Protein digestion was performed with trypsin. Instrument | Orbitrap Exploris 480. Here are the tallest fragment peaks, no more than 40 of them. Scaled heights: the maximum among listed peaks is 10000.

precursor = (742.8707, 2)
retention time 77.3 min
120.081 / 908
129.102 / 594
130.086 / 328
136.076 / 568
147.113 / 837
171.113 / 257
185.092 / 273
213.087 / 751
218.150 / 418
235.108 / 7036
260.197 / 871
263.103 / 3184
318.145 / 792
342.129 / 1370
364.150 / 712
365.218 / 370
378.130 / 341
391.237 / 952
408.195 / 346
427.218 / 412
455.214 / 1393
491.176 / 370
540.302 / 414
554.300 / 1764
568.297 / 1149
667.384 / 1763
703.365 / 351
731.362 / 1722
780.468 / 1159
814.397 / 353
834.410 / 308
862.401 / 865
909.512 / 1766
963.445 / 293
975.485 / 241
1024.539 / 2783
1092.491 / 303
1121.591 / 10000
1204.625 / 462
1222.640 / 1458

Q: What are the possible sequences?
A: DFTPDEILYMLK, probability 99%

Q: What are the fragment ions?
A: 147.113 [y1] | 260.197 [y2] | 391.237 [y3] | 554.300 [y4] | 667.384 [y5] | 780.468 [y6] | 909.512 [y7] | 1024.539 [y8] | 1121.591 [y9] | 1222.640 [y10] | 263.103 [b2] | 364.150 [b3] | 129.102 [y1-H2O] | 130.086 [y1-NH3] | 1204.625 [y10-H2O] | 235.108 [a2] | 185.092 [PD-CO internal] | 213.087 [PD internal] | 342.129 [PDE internal] | 408.195 [LYM internal] | 455.214 [PDEI internal] | 568.297 [PDEIL internal] | 731.362 [PDEILY internal] | 120.081 [F immonium] | 136.076 [Y immonium]

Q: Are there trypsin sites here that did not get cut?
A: Zero.